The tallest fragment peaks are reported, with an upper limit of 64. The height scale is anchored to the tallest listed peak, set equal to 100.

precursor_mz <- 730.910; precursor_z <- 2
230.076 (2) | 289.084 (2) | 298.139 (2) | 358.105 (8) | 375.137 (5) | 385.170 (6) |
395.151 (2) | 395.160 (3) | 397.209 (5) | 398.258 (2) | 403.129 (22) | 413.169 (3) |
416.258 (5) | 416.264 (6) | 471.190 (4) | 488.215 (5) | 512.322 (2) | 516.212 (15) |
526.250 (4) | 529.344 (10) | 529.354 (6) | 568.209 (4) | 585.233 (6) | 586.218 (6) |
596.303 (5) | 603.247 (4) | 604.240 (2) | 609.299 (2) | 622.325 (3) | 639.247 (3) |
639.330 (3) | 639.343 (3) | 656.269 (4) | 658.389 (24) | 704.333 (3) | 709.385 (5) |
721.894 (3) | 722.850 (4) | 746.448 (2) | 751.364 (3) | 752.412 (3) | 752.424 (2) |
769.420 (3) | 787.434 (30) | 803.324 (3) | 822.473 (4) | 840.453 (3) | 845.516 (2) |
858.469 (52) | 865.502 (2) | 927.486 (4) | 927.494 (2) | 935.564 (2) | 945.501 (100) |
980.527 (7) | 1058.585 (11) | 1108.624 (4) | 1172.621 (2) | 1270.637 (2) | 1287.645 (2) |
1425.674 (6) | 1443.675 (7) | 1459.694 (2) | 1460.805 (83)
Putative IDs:
- [Gln->pyro-Glu]-QGIAKDIILEYSK - 0.90
Mods: cyclisation to pyroglutamate on the N-terminus
Chemical formula: C67H109N15O21
Monoisotopic mass: 1459.7922 Da
Bonds covered: 7 of 12
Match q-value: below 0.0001
Neutral mass: 1459.805 Da
Ions assigned: {"precursor": 1460.805, "y8": 980.527, "b7": 709.385, "y3": 397.209, "b6": 596.303, "y4": 526.250, "y9": 1108.624, "b8": 822.473, "precursor-H2O++": 721.894, "y5": 639.330, "y6": 752.424, "b9": 935.564, "y7": 865.502}

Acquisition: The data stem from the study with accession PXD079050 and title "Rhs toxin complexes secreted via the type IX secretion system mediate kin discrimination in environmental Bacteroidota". This one is from Chryseobacterium nematophagum. The proteins underwent trypsin digestion. MS/MS acquired on timsTOF HT.